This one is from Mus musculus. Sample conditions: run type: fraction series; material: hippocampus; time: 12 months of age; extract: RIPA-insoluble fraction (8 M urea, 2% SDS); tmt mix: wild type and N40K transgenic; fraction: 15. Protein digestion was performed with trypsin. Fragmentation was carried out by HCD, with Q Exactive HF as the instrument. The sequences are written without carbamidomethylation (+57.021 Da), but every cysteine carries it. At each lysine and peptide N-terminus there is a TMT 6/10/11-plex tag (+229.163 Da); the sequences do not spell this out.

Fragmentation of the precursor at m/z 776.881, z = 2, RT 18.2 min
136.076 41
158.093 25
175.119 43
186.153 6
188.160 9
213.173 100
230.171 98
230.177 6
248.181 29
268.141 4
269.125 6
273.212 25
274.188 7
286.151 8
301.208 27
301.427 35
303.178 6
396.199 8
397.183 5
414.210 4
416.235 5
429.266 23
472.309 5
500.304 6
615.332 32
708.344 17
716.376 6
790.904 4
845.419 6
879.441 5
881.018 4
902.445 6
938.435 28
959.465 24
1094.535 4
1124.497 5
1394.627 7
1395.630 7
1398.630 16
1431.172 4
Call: AQADTEGGYQQR (99%)
PTMs: only the fixed ones
Formula: C61[13C]4H102N19[15N]O24
Share of listed intensity explained: 62%
Bond coverage: 10 of 11
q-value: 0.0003
Protein match: Neurensin-1 (Nrsn1, P97799)
Position in protein: 13-24
Taxon: Mus musculus
Neutral mass: 1551.747 Da
Residues whose order the peaks leave open: Y9-Q10
Peak identities: y1 (175.119) | y2 (303.178) | y6 (708.344) | y8 (938.435) | y10 (1124.497) | b1 (301.208) | b2 (429.266) | b3 (500.304) | b4 (615.332) | b5 (716.376) | b6 (845.419) | b7 (902.445) | b8 (959.465) | y1-NH3 (158.093) | y2-NH3 (286.151) | y3-NH3 (414.210) | a1 (273.212) | a3 (472.309) | imm Y (136.076) | whole tag (230.171)